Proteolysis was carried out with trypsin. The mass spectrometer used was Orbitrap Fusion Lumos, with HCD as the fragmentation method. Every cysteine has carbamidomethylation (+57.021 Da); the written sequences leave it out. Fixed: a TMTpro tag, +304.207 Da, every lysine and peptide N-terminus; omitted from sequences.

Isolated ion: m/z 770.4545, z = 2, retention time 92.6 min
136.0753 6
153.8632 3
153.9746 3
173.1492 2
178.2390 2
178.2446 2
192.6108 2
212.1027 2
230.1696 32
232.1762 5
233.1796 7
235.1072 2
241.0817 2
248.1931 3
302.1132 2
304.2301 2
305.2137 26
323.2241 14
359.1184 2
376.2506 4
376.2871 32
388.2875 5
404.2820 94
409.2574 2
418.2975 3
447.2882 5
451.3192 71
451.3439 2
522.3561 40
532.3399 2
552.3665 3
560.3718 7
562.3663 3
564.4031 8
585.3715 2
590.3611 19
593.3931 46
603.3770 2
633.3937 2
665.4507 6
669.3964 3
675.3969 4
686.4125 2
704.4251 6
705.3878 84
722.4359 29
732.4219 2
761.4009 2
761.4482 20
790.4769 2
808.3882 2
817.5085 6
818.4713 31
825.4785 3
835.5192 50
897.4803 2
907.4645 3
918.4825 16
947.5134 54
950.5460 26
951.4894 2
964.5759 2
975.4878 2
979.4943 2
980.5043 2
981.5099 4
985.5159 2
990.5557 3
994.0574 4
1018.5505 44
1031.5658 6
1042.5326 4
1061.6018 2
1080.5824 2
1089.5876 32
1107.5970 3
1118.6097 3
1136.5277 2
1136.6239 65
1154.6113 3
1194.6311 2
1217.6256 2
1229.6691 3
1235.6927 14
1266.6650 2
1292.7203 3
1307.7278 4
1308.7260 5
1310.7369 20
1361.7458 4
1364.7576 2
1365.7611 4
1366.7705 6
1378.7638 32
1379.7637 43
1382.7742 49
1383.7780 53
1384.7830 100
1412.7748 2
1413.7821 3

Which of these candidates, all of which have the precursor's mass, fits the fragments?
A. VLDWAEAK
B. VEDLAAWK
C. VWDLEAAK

Option C.

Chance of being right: 0.99
Peak assignments:
* 302.11 = internal-WD
* 305.21 = tag ion
* 376.29 = a1
* 404.28 = b1
* 409.26 = y5-H2O++
* 451.32 = y1
* 522.36 = y2
* 562.37 = a2
* 590.36 = b2
* 593.39 = y3
* 704.43 = y4-H2O
* 705.39 = b3
* 722.44 = y4
* 761.45 = parent-H2O++
* 790.48 = a4
* 817.51 = y5-H2O
* 818.47 = b4
* 835.52 = y5
* 947.51 = b5
* 950.55 = y6
* 990.56 = a6
* 1018.55 = b6
* 1089.59 = b7
* 1118.61 = y7-H2O
* 1136.62 = y7